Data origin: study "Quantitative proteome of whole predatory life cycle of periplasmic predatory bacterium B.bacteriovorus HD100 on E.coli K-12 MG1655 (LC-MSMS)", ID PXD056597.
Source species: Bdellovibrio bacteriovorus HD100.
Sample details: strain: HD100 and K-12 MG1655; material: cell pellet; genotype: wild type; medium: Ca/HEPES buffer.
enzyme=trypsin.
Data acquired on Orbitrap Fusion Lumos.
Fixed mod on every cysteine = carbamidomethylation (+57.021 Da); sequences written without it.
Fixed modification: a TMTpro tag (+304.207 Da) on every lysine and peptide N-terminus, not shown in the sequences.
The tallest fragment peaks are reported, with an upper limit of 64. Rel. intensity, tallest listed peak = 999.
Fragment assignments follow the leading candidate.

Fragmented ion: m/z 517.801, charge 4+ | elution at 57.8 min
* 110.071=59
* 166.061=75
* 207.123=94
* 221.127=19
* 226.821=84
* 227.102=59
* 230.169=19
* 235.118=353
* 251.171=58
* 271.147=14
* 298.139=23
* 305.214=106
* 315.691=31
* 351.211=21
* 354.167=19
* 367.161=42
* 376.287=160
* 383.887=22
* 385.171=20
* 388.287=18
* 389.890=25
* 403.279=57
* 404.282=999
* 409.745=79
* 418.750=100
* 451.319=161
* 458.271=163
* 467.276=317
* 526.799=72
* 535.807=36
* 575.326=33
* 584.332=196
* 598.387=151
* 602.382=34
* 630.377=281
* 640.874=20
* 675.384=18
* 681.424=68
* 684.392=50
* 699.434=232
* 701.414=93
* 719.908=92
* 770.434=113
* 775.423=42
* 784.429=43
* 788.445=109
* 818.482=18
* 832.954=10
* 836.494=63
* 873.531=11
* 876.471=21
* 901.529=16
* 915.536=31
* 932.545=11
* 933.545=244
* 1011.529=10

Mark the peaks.
* 451.319 = y1
* 598.387 = y2
* 699.434 = y3
* 836.494 = y4
* 418.750 = y4^2+
* 933.545 = y5
* 467.276 = y5^2+
* 535.807 = y6^2+
* 584.332 = y7^2+
* 389.890 = y7^3+
* 640.874 = y8^2+
* 684.392 = y9^2+
* 719.908 = y10^2+
* 784.429 = y11^2+
* 832.954 = y12^2+
* 404.282 = b1
* 630.377 = b3
* 701.414 = b4
* 788.445 = b5
* 901.529 = b6
* 681.424 = y3-H2O
* 818.482 = y4-H2O
* 409.745 = y4-H2O^2+
* 915.536 = y5-H2O
* 458.271 = y5-H2O^2+
* 526.799 = y6-H2O^2+
* 575.326 = y7-H2O^2+
* 675.384 = y9-H2O^2+
* 775.423 = y11-H2O^2+
* 770.434 = b5-H2O
* 376.287 = a1
* 602.382 = a3
* 873.531 = a6
* 207.123 = int. PH-CO
* 227.102 = int. PE
* 235.118 = int. PH
* 298.139 = int. PEA
* 385.171 = int. PEAS
* 110.071 = imm. H
* 305.214 = tag ion

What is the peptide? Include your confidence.
VPEASLPHPHTFK [99%]

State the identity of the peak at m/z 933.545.
The annotation at m/z 933.545 is y5, which stands for the last 5 residues (PHTFK), charge 1+.

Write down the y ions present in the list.
y1, y2, y3, y4, y5, y6, y7, y8, y9, y10, y11 and y12.